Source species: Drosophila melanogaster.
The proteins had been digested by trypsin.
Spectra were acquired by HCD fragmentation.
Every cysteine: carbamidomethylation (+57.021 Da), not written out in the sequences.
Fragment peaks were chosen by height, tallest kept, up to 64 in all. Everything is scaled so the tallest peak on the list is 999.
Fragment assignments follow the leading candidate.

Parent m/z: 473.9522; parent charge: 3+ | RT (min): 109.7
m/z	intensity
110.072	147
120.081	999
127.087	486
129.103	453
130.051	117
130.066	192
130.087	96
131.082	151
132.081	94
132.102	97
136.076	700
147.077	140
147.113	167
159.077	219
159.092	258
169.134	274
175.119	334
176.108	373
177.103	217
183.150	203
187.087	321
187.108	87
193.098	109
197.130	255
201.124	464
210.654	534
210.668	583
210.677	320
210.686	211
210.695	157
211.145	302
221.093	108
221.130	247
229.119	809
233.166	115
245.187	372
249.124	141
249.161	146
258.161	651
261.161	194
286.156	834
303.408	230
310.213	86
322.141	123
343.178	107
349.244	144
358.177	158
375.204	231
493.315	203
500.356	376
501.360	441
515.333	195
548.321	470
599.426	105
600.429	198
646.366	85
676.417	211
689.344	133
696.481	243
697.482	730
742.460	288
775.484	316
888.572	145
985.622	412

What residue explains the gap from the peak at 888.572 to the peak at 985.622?
gap=97.050; residue=proline (P); residue mass=97.053

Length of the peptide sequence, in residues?
Residues: 12.

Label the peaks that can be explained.
131.082 = a_2, 136.076 = Y immonium, 159.077 = b_2, 175.119 = y_1, 322.141 = b_3, 493.315 = y_8++, 548.321 = y_4, 676.417 = y_5, 775.484 = y_6, 888.572 = y_7, 985.622 = y_8

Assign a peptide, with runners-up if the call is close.
TGYLPLVKPYLR (firm)

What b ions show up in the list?
b2 and b3.

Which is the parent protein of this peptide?
Clathrin heavy chain (Chc, P29742), residues 1443 to 1454.

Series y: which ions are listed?
y1, y4, y5, y6, y7 and y8.

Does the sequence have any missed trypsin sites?
No missed cleavages.